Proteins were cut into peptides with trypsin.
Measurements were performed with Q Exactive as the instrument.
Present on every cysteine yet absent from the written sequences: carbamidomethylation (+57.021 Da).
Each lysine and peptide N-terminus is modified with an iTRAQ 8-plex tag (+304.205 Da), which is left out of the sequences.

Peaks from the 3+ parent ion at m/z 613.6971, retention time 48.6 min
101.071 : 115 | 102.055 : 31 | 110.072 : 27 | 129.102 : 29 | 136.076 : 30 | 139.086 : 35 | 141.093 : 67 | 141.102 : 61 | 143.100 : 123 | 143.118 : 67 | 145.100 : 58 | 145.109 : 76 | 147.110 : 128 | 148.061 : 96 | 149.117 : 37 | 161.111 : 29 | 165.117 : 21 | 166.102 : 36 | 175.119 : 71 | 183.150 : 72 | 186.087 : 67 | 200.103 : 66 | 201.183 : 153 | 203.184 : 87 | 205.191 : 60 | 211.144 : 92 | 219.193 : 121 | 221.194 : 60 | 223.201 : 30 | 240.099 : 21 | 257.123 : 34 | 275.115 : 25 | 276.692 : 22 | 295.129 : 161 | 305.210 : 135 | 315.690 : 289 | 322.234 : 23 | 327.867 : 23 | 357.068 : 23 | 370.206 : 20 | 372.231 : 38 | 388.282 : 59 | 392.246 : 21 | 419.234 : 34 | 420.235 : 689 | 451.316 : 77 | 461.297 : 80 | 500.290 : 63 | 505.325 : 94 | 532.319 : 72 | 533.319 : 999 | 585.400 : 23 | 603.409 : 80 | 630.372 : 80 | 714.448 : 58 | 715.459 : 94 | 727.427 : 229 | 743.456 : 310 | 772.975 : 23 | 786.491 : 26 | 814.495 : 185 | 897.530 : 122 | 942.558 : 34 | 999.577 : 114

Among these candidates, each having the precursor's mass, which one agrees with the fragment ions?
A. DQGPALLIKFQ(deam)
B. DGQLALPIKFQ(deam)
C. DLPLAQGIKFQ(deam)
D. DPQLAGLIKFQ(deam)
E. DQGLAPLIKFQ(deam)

C

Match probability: 0.99
Peaks accounted for: 148.061 is y(1) | 295.129 is y(2) | 727.427 is y(3) | 897.530 is y(5) | 420.235 is b(1) | 533.319 is b(2) | 630.372 is b(3) | 743.456 is b(4) | 814.495 is b(5) | 942.558 is b(6) | 999.577 is b(7) | 772.975 is b(9) 2+ | 392.246 is a(1) | 505.325 is a(2) | 715.459 is a(4) | 183.150 is LP-CO internal | 186.087 is QG internal | 200.103 is AQ internal | 211.144 is LP internal | 257.123 is AQG internal | 370.206 is LAQG internal | 603.409 is GIK internal | 101.071 is Imm-Q | 305.210 is intact tag